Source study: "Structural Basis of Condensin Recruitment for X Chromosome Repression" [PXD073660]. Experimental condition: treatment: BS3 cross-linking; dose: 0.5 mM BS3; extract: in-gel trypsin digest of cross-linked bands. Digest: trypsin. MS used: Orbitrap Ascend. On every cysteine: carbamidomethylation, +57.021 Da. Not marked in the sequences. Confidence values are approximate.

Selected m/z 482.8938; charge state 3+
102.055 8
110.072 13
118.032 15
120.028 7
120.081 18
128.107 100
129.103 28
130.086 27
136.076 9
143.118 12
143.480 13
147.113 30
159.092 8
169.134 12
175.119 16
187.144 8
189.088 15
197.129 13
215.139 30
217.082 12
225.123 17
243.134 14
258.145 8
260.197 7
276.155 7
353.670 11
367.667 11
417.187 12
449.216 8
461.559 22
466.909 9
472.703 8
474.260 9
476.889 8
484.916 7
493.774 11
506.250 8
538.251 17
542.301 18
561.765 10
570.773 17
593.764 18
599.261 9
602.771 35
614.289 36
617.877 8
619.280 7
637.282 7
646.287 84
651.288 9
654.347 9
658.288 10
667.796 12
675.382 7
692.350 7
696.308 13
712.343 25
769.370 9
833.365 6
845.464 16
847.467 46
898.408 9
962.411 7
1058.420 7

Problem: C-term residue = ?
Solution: Lysine [K].

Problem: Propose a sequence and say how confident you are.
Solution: [Acetyl]-LSELEHM[Oxidation]CLEK
Certainty: 85%
Not ruled out: anything else (15%)

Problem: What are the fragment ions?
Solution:
102.06,imm E
110.07,imm H
128.11,a1
129.10,y1-H2O
130.09,y1-NH3
147.11,y1
189.09,SE-CO internal
215.14,a2
217.08,SE internal
225.12,b2-H2O
243.13,b2
258.15,y2-H2O
276.16,y2
417.19,y6(2+)
461.56,parent-CH4SO(3+)
472.70,y7-H2O(2+)
476.89,parent-H2O(3+)
506.25,y8-CH4SO(2+)
538.25,y8(2+)
570.77,y9-CH4SO(2+)
593.76,y9-H2O(2+)
602.77,y9(2+)
614.29,y10-CH4SO(2+)
637.28,y10-H2O(2+)
646.29,y10(2+)
696.31,y5
769.37,y6-CH4SO
833.37,y6
898.41,b7
962.41,y7
1058.42,b8

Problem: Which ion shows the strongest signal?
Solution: For m/z 128.107, the assignment is a1: the first residue (L), charge 1+, minus CO.

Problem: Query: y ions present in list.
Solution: y1, y2, y5, y6, y7, y8, y9 and y10.

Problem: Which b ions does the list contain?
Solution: b2, b7 and b8.

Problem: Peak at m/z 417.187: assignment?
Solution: Ion: y6(2+). m/z: 417.187. Corresponds to the last 6 residues (HMCLEK), charge 2+.